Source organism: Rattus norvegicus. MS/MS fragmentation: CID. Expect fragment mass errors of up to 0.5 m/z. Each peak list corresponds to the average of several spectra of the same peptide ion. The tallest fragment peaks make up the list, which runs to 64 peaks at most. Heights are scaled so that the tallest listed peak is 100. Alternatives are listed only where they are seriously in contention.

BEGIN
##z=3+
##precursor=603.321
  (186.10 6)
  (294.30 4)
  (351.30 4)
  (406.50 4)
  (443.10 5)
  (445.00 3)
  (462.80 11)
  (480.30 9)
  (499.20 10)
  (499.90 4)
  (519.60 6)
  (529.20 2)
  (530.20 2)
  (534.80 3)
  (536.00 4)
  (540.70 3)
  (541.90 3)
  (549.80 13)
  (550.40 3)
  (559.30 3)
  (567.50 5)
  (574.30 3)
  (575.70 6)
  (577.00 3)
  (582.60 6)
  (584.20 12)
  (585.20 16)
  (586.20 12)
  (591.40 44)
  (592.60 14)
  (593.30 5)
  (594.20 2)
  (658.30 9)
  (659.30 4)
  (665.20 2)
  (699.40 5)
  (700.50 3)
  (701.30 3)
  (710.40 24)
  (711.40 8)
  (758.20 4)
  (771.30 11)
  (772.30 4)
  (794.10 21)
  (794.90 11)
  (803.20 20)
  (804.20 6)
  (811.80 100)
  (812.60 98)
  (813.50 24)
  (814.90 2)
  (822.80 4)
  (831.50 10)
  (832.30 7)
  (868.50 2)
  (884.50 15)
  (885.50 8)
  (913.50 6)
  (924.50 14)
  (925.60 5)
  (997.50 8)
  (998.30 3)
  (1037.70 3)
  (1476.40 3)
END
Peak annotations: y2 +FK = 294.30 | y3 +G = 351.30 | y4 +E = 480.30 | y6 +TE = 710.40 | y8 +IT = 924.50 | y8++ = 462.80 | y9 +I = 1037.70 | y14++ = 811.80 | b2 +GQ = 186.10 | b5 +PFE = 559.30 | b6 +V = 658.30 | b7 +L = 771.30 | b8 +I = 884.50 | b9 +I = 997.50 | b9++ = 499.20 | b10++ +T = 549.80 | b15++ = 831.50 | y14-H2O++ = 803.20 | b11-H2O++ = 591.40 | b6 isotope = 659.30 | y6 isotope = 711.40 | b7 isotope = 772.30 | b8 isotope = 885.50 | y8 isotope = 925.60
Best match: GQPFEVLIITTEEGFK (near certain, 99%)
Modifications: none; Formula: C84H130N18O26; Cleavages seen: 11 of 15; Source protein: Galectin-7 (Lgals7, P97590); Residues: 84-99; Organism: Rattus norvegicus; Order not fixed by the main ion series: G1-Q2, P3-E5, T11-E12